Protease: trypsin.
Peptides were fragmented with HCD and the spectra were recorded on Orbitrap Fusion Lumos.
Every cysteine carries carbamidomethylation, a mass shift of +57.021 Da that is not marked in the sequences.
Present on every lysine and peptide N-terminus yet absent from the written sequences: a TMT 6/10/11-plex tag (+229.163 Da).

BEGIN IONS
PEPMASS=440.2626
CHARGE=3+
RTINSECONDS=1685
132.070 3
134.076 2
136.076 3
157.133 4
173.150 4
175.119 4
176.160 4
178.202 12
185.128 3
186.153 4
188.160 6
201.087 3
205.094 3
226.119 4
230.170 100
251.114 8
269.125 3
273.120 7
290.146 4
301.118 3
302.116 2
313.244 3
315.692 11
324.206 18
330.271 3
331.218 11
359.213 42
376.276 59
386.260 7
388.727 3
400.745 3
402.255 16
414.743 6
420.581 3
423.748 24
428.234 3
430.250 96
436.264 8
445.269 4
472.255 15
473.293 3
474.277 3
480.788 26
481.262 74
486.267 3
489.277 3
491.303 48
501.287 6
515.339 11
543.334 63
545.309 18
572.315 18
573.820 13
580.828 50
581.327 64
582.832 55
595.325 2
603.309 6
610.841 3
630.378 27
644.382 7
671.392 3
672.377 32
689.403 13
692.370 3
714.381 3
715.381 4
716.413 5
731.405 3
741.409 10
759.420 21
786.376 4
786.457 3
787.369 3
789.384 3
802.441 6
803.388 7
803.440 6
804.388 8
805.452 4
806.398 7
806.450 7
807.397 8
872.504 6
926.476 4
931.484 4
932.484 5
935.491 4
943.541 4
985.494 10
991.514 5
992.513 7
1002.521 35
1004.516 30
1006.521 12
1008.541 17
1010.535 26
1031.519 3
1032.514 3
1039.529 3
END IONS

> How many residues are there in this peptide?
A total of 7 residues.

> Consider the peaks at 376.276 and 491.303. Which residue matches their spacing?
The interval measures 115.027 and matches aspartate (D), residue mass 115.027.

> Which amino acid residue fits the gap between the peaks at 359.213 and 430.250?
The residue mass of alanine (A) is 71.037, which matches the gap of 71.037.

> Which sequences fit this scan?
EALERDK (firm)

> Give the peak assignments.
230.170 is cleaved tag, 315.692 is y3-NH3^2+, 324.206 is y3^2+, 331.218 is a1, 359.213 is b1, 376.276 is y1, 388.727 is y4^2+, 402.255 is a2, 414.743 is b5^2+, 430.250 is b2, 436.264 is y5-H2O^2+, 445.269 is y5^2+, 472.255 is b6^2+, 473.293 is y2-H2O, 474.277 is y2-NH3, 480.788 is y6^2+, 491.303 is y2, 515.339 is a3, 543.334 is b3, 630.378 is y3-NH3, 644.382 is a4, 672.377 is b4, 759.420 is y4-NH3, 872.504 is y5-NH3, 926.476 is b6-NH3, 943.541 is y6-NH3

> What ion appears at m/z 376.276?
What appears at m/z 376.276 is y1, namely the last residue (K), charge 1+.

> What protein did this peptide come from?
Aromatic-L-amino-acid decarboxylase (Ddc, O88533), residues 224 to 230.

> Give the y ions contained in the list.
y1, y2, y3, y4, y5 and y6.

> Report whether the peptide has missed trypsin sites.
Missed sites: 1, after R5.